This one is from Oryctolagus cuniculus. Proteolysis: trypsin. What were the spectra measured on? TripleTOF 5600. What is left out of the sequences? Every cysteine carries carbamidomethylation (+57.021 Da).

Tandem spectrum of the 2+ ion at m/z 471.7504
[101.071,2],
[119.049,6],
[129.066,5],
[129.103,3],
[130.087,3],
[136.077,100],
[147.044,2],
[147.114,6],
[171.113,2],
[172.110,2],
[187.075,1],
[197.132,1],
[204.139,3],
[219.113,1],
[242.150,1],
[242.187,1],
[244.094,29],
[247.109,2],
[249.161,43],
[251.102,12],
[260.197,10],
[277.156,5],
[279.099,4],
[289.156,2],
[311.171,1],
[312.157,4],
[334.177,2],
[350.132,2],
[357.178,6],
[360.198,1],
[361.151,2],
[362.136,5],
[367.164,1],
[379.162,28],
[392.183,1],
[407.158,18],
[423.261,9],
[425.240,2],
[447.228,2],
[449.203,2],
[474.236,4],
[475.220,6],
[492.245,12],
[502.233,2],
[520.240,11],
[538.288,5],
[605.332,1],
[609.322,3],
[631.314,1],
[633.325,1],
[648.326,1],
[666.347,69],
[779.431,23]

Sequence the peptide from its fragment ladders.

Charge 2+ and m/z 471.7504 put the neutral mass of the precursor at 941.486 Da.

Series: y; read from: C-terminus; start: water plus a proton (19.018):
y1 147.114: +128.096 = K
y2 260.197: +113.083 = L/I
y3 423.261: +163.064 = Y
y4 538.288: +115.027 = D
y5 609.322: +71.034 = A
y6 666.347: +57.025 = G
y7 779.431: +113.084 = L/I
From the last y ion up to MH+: 163.06 = Y

In the b series, reading runs from the N-terminus and begins at a proton (1.007):
b2 277.156: +276.149 = a gap that fits L/I + Y (order open)
b3 334.177: +57.021 = G
b? 520.240: +186.063 = a gap that fits W, or A + D, or E + G (order open)
Remaining mass between the last b ion and MH+ - H2O: 404.24 = a stretch of undetermined residues

The matched peptide is YLGADYIK, calculated mass 941.486 Da. These steps cannot tell L from I.

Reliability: 99%
Ion assignments: imm Y (136.077) | y6 (666.347) | a2 (249.161) | GAD internal (244.094) | y7 (779.431) | GADY internal (407.158) | DY-CO internal (251.102) | a5 (492.245) | b5 (520.240) | y2 (260.197) | y3 (423.261) | y1 (147.114) | LGAD internal (357.178) | b2 (277.156) | y4 (538.288) | GA internal (129.066) | DY internal (279.099) | y5 (609.322) | y1-NH3 (130.087) | y1-H2O (129.103) | b5-H2O (502.233) | LG internal (171.113) | b3 (334.177) | GA-CO internal (101.071) | LGA internal (242.150) | y2-H2O (242.187) | DYI internal (392.183)